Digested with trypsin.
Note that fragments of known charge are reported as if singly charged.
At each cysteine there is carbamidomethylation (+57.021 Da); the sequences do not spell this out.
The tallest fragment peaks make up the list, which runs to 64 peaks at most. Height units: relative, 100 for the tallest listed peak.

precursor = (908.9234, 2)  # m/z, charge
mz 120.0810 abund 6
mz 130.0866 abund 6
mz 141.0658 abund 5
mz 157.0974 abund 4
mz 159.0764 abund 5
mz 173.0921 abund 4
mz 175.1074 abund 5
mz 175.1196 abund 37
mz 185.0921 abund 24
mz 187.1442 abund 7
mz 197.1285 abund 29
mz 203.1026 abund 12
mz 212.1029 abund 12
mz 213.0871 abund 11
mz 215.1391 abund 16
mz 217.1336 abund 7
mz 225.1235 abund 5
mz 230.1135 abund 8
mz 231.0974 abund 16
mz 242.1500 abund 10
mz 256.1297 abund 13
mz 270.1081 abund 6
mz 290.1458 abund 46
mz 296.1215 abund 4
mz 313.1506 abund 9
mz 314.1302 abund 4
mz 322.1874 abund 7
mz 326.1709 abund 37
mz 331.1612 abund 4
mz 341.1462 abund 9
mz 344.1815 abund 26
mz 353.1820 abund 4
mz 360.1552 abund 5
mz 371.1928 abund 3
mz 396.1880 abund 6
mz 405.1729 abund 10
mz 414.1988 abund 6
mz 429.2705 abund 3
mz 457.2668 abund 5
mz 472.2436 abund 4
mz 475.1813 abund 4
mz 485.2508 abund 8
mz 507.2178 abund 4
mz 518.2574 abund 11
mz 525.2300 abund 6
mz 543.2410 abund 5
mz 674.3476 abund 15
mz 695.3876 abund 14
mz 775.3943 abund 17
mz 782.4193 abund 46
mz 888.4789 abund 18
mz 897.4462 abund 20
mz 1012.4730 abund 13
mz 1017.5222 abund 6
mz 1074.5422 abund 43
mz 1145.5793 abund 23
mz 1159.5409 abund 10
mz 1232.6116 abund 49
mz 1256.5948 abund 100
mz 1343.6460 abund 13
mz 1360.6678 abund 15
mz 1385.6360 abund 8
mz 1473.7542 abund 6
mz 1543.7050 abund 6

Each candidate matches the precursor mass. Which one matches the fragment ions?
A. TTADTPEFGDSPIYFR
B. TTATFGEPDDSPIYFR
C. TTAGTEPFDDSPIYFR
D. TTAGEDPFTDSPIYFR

It is C, TTAGTEPFDDSPIYFR.

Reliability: high, 99%
What each peak is: 120.0810 [imm F], 175.1074 [a2], 175.1196 [y1], 185.0921 [b2-18], 203.1026 [b2], 212.1029 [TAG-18 internal], 230.1135 [TAG internal], 256.1297 [b3-18], 313.1506 [b4-18], 322.1874 [y2], 331.1612 [b4], 360.1552 [PFD internal], 414.1988 [b5-18], 475.1813 [PFDD internal], 485.2508 [y3], 543.2410 [b6-18], 695.3876 [y5], 782.4193 [y6], 897.4462 [y7], 1012.4730 [y8], 1159.5409 [y9], 1256.5948 [y10], 1385.6360 [y11], 1543.7050 [y13]